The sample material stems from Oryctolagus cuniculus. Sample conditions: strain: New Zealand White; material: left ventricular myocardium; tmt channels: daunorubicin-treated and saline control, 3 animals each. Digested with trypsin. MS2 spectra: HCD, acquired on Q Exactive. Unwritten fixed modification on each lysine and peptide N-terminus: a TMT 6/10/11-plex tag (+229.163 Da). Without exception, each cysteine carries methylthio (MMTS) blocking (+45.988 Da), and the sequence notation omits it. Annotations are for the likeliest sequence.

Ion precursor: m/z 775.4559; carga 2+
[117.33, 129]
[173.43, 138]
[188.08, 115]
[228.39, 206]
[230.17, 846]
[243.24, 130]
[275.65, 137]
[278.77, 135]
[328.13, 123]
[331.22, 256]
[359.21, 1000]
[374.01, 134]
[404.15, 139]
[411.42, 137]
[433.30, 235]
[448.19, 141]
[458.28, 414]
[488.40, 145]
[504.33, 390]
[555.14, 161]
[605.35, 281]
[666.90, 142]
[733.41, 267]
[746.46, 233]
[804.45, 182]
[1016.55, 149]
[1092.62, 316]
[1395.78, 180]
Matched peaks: y2 +GK at 433.30; y3 +A at 504.33; y5 +LE at 746.46; y8 +FQA at 1092.62; b1 +E at 359.21; b2 +V at 458.28; b3 +F at 605.35; b4 +Q at 733.41; b5 +A at 804.45; a1 at 331.22; whole tag at 230.17
Candidates, best first: {"EVFQALEAGK": "confident, 99%"}
Modifications: only the fixed ones
Elemental formula: C65[13C]8H118N14[15N]2O20
Monoisotopic mass: 1548.8917 Da
Mass error: +3.6 ppm
Source protein: Xin actin binding repeat containing 1 (XIRP1, G1U037)
Protein positions: 559-568
Taxon: Oryctolagus cuniculus